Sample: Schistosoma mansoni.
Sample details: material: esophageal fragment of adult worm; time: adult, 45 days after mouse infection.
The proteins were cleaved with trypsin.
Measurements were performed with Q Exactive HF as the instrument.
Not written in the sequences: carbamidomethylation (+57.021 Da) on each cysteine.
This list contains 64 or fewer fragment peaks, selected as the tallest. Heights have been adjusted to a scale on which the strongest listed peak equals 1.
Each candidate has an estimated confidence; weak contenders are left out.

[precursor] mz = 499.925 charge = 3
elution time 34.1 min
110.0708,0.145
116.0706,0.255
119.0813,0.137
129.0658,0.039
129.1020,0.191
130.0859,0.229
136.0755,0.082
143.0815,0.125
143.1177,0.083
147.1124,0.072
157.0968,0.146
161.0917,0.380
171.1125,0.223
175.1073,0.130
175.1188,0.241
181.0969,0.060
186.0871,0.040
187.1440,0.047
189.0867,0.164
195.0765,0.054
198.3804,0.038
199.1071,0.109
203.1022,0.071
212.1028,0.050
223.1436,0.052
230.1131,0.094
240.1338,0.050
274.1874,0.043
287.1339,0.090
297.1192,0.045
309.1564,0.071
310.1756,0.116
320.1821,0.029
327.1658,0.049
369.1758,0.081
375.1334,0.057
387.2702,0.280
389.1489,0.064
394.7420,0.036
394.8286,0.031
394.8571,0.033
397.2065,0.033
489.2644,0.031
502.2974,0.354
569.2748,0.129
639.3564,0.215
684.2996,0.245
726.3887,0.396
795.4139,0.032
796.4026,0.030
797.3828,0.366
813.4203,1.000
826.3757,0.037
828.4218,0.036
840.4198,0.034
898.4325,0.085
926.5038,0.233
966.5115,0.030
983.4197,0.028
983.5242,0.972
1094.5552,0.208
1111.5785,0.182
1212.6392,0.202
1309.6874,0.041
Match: TSPTQGLSSHDLVR (firm)
Chemical formula: C62H104N20O23
Theoretical neutral mass: 1496.7583 Da
Cleavages seen: 12 of 13
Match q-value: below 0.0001
Source protein: Calcium-transporting ATPase (A0A5K4FAG2)
Organism: Schistosoma mansoni
Measured neutral mass: 1496.753 Da
Explained peaks:
110.0708,0.145 <H immonium>
116.0706,0.255 <?>
119.0813,0.137 <?>
129.0658,0.039 <?>
129.1020,0.191 <?>
130.0859,0.229 <?>
136.0755,0.082 <?>
143.0815,0.125 <?>
143.1177,0.083 <internal-GL-CO>
147.1124,0.072 <?>
157.0968,0.146 <?>
161.0917,0.380 <a2>
171.1125,0.223 <internal-GL>
175.1073,0.130 <?>
175.1188,0.241 <y1>
181.0969,0.060 <internal-PT-H2O>
186.0871,0.040 <internal-QG>
187.1440,0.047 <?>
189.0867,0.164 <b2>
195.0765,0.054 <?>
198.3804,0.038 <?>
199.1071,0.109 <internal-PT>
203.1022,0.071 <?>
212.1028,0.050 <internal-TQ-H2O>
223.1436,0.052 <?>
230.1131,0.094 <internal-TQ>
240.1338,0.050 <?>
274.1874,0.043 <y2>
287.1339,0.090 <internal-TQG>
297.1192,0.045 <?>
309.1564,0.071 <internal-PTQ-H2O>
310.1756,0.116 <?>
320.1821,0.029 <y5^2>
327.1658,0.049 <internal-PTQ>
369.1758,0.081 <b4-H2O>
375.1334,0.057 <?>
387.2702,0.280 <y3>
389.1489,0.064 <?>
394.7420,0.036 <?>
394.8286,0.031 <?>
394.8571,0.033 <?>
397.2065,0.033 <?>
489.2644,0.031 <?>
502.2974,0.354 <y4>
569.2748,0.129 <?>
639.3564,0.215 <y5>
684.2996,0.245 <?>
726.3887,0.396 <y6>
795.4139,0.032 <y7-H2O>
796.4026,0.030 <?>
797.3828,0.366 <?>
813.4203,1.000 <y7>
826.3757,0.037 <?>
828.4218,0.036 <?>
840.4198,0.034 <?>
898.4325,0.085 <?>
926.5038,0.233 <y8>
966.5115,0.030 <?>
983.4197,0.028 <?>
983.5242,0.972 <y9>
1094.5552,0.208 <y10-NH3>
1111.5785,0.182 <y10>
1212.6392,0.202 <y11>
1309.6874,0.041 <y12>
Probably co-isolated: TTLDCVYK/2 at m/z 500.24, with y1 147.1124, b2 203.1022, y2 310.1756, y4 569.2748, y5 684.2996, y6 797.3828, y7 898.4325